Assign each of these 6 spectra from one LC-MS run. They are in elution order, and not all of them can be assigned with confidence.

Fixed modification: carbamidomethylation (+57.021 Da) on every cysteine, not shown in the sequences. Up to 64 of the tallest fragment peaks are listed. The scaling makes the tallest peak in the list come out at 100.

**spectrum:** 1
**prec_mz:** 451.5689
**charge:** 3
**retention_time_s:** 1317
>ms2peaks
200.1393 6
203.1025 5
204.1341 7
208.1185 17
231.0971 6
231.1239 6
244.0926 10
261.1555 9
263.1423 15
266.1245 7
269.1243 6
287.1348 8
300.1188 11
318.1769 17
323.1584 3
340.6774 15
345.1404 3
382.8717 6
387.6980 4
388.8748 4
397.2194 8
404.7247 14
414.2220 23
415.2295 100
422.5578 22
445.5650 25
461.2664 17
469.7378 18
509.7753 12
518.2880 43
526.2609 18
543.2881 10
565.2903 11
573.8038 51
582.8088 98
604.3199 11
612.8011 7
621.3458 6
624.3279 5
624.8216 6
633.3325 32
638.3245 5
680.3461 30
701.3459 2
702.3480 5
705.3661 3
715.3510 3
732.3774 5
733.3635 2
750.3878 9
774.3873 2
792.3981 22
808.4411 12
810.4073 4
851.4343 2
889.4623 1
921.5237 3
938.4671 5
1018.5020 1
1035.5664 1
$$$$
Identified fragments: 204.1341 (y2), 261.1555 (y3), 318.1769 (y4), 415.2295 (y5), 208.1185 (y5^2), 543.2881 (y6), 680.3461 (y7), 340.6774 (y7^2), 808.4411 (y8), 404.7247 (y8^2), 921.5237 (y9), 461.2664 (y9^2), 1035.5664 (y10), 518.2880 (y10^2), 582.8088 (y11^2), 388.8748 (y11^3), 633.3325 (y12^2), 422.5578 (y12^3), 810.4073 (b7), 938.4671 (b8), 469.7378 (b8^2), 526.2609 (y6-NH3), 509.7753 (y10-NH3^2), 573.8038 (y11-H2O^2), 624.3279 (y12-H2O^2), 624.8216 (y12-NH3^2), 300.1188 (b3-H2O), 792.3981 (b7-H2O), 1018.5020 (b9-NH3), 445.5650 (precursor-H2O^3), 203.1025 (int. TE-CO), 231.0971 (int. TE), 244.0926 (int. EN), 266.1245 (int. HQ), 269.1243 (int. PGGG), 345.1404 (int. TEN)
Proposed sequence: STENLKHQPGGGK
ID confidence: secure, 99%
Lower-ranked matches: none in contention

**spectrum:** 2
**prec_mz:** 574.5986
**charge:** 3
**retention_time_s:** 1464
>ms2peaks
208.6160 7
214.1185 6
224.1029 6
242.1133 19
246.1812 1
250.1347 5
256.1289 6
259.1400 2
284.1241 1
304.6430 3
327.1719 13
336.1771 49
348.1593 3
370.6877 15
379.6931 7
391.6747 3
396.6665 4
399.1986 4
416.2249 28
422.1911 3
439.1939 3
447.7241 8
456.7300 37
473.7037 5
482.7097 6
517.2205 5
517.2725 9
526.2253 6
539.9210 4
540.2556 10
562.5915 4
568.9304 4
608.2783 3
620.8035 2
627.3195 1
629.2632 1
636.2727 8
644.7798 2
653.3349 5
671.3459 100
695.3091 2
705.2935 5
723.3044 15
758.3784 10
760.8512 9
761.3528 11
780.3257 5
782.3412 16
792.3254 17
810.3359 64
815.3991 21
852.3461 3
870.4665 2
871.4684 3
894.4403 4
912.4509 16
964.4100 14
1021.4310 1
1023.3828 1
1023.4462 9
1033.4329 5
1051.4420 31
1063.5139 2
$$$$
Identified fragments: 416.2249 (y4), 208.6160 (y4^2), 517.2725 (y5), 259.1400 (y5^2), 671.3459 (y7), 336.1771 (y7^2), 758.3784 (y8), 379.6931 (y8^2), 815.3991 (y9), 912.4509 (y10), 456.7300 (y10^2), 636.2727 (b6), 723.3044 (b7), 810.3359 (b8), 964.4100 (b10), 482.7097 (b10^2), 1051.4420 (b11), 526.2253 (b11^2), 399.1986 (y4-NH3), 250.1347 (y5-H2O^2), 653.3349 (y7-H2O), 327.1719 (y7-H2O^2), 370.6877 (y8-H2O^2), 894.4403 (y10-H2O), 447.7241 (y10-H2O^2), 705.2935 (b7-H2O), 792.3254 (b8-H2O), 396.6665 (b8-H2O^2), 473.7037 (b10-H2O^2), 1033.4329 (b11-H2O), 517.2205 (b11-H2O^2), 644.7798 (b14-H2O^2), 608.2783 (a6), 695.3091 (a7), 782.3412 (a8), 1023.4462 (a11), 224.1029 (int. SPG-H2O), 242.1133 (int. SPG), 256.1289 (int. PGT)
Proposed sequence: GDRSGYSSPGSPGTPGSR
ID confidence: probable, 90%
Lower-ranked matches: none in contention

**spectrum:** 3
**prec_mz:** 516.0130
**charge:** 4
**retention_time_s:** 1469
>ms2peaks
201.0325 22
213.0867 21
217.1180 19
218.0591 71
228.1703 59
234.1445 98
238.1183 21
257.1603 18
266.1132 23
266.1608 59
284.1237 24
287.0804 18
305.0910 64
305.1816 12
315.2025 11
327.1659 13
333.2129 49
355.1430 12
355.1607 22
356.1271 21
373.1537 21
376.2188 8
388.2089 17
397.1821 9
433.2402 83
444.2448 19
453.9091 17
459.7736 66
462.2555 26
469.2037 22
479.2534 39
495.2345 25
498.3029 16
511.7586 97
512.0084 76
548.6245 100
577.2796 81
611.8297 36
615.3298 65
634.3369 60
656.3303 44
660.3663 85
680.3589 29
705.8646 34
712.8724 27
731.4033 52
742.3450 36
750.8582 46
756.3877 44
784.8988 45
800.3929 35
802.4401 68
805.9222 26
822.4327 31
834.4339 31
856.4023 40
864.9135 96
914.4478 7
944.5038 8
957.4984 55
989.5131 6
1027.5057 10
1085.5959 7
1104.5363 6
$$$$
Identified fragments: 234.1445 (y2), 333.2129 (y3), 462.2555 (y4), 957.4984 (y10), 479.2534 (y10^2), 1085.5959 (y11), 611.8297 (y12^2), 680.3589 (y13^2), 453.9091 (y13^3), 822.4327 (y16^2), 548.6245 (y16^3), 615.3298 (y18^3), 634.3369 (y19^3), 218.0591 (b2), 305.0910 (b3), 1104.5363 (b10), 750.8582 (b15^2), 800.3929 (b16^2), 864.9135 (b17^2), 914.4478 (b18^2), 217.1180 (y2-NH3), 315.2025 (y3-H2O), 444.2448 (y4-H2O), 287.0804 (b3-H2O), 742.3450 (b15-NH3^2), 856.4023 (b17-NH3^2), 511.7586 (precursor-NH3^4), 228.1703 (int. VK), 266.1608 (int. HK), 388.2089 (int. IHH), 397.1821 (int. PGGGQ), 512.0084 (precursor-NH3^4+i)
Proposed sequence: CGSLGNIHHKPGGGQVEVKS
ID confidence: secure, 99%
Lower-ranked matches: none in contention

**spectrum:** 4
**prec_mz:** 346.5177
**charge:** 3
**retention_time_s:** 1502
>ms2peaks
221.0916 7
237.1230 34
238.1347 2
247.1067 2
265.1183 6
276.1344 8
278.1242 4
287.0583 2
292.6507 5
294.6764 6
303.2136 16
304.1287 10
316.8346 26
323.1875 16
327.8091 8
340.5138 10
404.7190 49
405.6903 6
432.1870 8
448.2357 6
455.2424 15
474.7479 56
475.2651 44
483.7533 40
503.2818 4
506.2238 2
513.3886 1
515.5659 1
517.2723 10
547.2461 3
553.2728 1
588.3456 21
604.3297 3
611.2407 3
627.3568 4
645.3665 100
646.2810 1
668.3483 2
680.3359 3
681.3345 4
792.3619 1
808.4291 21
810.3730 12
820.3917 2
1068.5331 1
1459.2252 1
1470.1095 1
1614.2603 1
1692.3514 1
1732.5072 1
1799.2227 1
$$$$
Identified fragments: 303.2136 (y2), 475.2651 (y4), 238.1347 (y4^2), 588.3456 (y5), 294.6764 (y5^2), 645.3665 (y6), 323.1875 (y6^2), 808.4291 (y7), 404.7190 (y7^2), 455.2424 (y8^2), 483.7533 (y9^2), 627.3568 (y6-H2O), 474.7479 (y9-H2O^2), 432.1870 (b5-H2O), 340.5138 (precursor-H2O^3), 221.0916 (int. YG), 237.1230 (int. TY-CO), 247.1067 (int. TY-H2O), 265.1183 (int. TY)
Proposed sequence: AGTYGLGDRK
ID confidence: secure, 99%
Lower-ranked matches: none in contention

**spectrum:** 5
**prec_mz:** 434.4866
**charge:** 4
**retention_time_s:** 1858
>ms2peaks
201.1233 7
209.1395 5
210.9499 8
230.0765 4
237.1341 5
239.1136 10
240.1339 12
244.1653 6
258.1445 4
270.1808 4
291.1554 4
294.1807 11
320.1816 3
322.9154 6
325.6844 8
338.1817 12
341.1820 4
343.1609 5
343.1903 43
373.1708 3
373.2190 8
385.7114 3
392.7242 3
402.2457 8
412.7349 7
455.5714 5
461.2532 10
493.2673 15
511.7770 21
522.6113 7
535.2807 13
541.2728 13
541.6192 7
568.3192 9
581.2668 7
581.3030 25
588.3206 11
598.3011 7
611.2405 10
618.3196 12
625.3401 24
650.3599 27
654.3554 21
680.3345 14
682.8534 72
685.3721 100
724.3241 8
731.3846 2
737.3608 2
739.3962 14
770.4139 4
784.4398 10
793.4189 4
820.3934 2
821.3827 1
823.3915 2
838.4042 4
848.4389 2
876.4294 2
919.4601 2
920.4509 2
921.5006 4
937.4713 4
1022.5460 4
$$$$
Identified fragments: 588.3206 (y6), 685.3721 (y7), 343.1903 (y7^2), 784.4398 (y8), 392.7242 (y8^2), 921.5006 (y9), 461.2532 (y9^2), 1022.5460 (y10), 511.7770 (y10^2), 568.3192 (y11^2), 625.3401 (y12^2), 682.8534 (y13^2), 455.5714 (y13^3), 739.3962 (y14^2), 493.2673 (y14^3), 258.1445 (b3), 240.1339 (b3-H2O), 201.1233 (int. SL), 209.1395 (int. HV-CO), 237.1341 (int. HV), 239.1136 (int. TH), 343.1609 (int. LDN)
Proposed sequence: IGSLDNITHVPGGGNK[+27.9949]K
ID confidence: favoured, 65%
Lower-ranked matches: IGSLDNITHVPGGGNKK[+27.9949] (outside chance, 10%)

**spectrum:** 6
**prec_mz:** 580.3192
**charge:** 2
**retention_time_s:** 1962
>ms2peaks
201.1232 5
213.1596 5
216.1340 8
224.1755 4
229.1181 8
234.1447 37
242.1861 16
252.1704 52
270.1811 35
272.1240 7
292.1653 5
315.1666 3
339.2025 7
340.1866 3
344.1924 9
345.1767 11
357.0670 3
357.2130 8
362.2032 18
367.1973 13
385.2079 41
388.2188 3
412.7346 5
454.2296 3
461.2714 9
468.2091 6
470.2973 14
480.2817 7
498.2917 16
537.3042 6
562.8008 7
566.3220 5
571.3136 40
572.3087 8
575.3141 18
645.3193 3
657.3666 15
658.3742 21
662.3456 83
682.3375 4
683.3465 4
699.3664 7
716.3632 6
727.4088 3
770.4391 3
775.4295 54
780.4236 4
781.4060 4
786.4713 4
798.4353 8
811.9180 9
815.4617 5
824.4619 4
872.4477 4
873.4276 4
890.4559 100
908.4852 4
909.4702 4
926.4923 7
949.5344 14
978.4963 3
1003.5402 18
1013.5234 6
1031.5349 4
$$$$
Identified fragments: 234.1447 (y2), 362.2032 (y3), 461.2714 (y4), 575.3141 (y5), 662.3456 (y6), 775.4295 (y7), 388.2188 (y7^2), 890.4559 (y8), 1003.5402 (y9), 270.1811 (b2), 385.2079 (b3), 498.2917 (b4), 699.3664 (b6), 798.4353 (b7), 926.4923 (b8), 1013.5234 (b9), 216.1340 (y2-H2O), 344.1924 (y3-H2O), 345.1767 (y3-NH3), 645.3193 (y6-NH3), 872.4477 (y8-H2O), 873.4276 (y8-NH3), 252.1704 (b2-H2O), 367.1973 (b3-H2O), 480.2817 (b4-H2O), 682.3375 (b6-NH3), 780.4236 (b7-H2O), 781.4060 (b7-NH3), 908.4852 (b8-H2O), 909.4702 (b8-NH3), 242.1861 (a2), 357.2130 (a3), 470.2973 (a4), 770.4391 (a7), 571.3136 (precursor-H2O^2), 201.1232 (int. LS), 229.1181 (int. LD), 315.1666 (int. LSN)
Proposed sequence: [+27.9949]-KLDLSNVQSK
ID confidence: favoured, 75%
Lower-ranked matches: K[+27.9949]LDLSNVQSK (outside chance, 15%)

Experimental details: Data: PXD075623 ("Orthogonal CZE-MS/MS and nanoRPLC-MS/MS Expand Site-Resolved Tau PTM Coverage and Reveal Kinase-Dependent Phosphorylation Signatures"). The sample was sourced from Homo sapiens. FASP digestion: DTT reduction, iodoacetamide alkylation, overnight trypsin; CZE-MS/MS or nanoRPLC (C18, 70 min gradient) coupled to Orbitrap Exploris 480, DDA; search with variable phosphorylation, ptmRS localization. Proteolysis was carried out with trypsin. MS instrument: Orbitrap Exploris 480 | fragmentation: HCD.